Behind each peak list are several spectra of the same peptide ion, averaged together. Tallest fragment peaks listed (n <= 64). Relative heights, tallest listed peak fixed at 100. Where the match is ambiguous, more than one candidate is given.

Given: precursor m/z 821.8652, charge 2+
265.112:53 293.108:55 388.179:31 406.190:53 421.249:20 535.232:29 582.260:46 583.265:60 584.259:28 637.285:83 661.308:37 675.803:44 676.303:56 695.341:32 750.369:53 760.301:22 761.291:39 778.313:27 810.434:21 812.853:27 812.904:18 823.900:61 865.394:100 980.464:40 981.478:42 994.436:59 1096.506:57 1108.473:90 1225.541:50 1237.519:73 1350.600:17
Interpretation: EYIENEDIDEAFR, confident
Modified residues: none; Molecular formula: C71H103N17O28; Theoretical neutral mass: 1641.7158 Da; Matched intensity: 64%; Cleavages seen: 7 of 12; Order not shown by the fragments: E1-Y2, D9-R13
Explained peaks: a2+ 265.112, b2+ 293.108, b3-H2O+ 388.179, b3+ 406.190, b4+ 535.232, y5+ 637.285, y11++ 675.803, y11++ iso1 676.303, y6+ 750.369, b6-H2O+ 760.301, b6-NH3+ 761.291, b6+ 778.313, parent-H2O++ 812.853, y7+ 865.394, y8+ 994.436, y9+ 1108.473, y10+ 1237.519, y11+ 1350.600

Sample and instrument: Organism of origin: Zea mays. Tandem mass spectra were obtained by CID.